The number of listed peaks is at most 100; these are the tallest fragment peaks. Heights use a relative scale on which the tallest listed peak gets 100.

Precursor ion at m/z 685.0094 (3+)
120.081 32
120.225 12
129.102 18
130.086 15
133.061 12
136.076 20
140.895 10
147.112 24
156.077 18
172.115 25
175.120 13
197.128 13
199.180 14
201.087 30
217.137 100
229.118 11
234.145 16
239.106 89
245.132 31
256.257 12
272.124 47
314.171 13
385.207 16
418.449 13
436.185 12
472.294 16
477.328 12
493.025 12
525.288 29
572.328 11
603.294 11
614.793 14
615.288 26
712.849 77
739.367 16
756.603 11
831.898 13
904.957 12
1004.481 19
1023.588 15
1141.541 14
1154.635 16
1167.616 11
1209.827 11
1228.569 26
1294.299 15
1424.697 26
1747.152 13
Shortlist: {"MLAEALPVSHGAHFSGDVSK": "probable, 90%"}
PTMs: none
Molecular formula: C90H141N25O28S
Precursor error: -1.7 ppm
Bonds covered: 8 of 19
Protein: Exportin-T (XPOT, O43592)
Position in protein: 455-474
Precursor neutral mass: 2052.006 Da
Assignments:
- a2, 217.137
- y14^2, 712.849
- internal AEA, 272.124
- imm. F, 120.081
- b2, 245.132
- internal AE, 201.087
- y12, 1228.569
- y14, 1424.697
- y1, 147.112
- y10, 1004.481
- y1-H2O, 129.102
- internal LAEA, 385.207
- y7, 739.367
- y2, 234.145
- y1-NH3, 130.086
- y12^2, 614.793
- y11, 1141.541
- internal LAE, 314.171
- internal PV, 197.128
- y18^2, 904.957

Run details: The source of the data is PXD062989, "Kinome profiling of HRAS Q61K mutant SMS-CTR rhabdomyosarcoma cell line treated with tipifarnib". The origin of the sample is Homo sapiens. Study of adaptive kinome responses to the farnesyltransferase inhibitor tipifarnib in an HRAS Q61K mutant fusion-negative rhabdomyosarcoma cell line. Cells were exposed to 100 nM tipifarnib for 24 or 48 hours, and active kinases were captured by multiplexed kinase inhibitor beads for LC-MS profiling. Cell lysates (1 mg protein) enriched on multiplexed kinase inhibitor beads, eluted, reduced/alkylated, trypsin digested, C18 desalted; 120-min nanoLC gradient on 25 cm EASY-Spray C18, Orbitrap Exploris 480 DDA HCD. Sample conditions: strain: SMS-CTR; material: rhabdomyosarcoma cell line; genotype: HRAS Q61K mutant; extract: multiplexed kinase inhibitor bead enrichment. Enzymatic digestion was performed using trypsin. Fragmentation technique: HCD.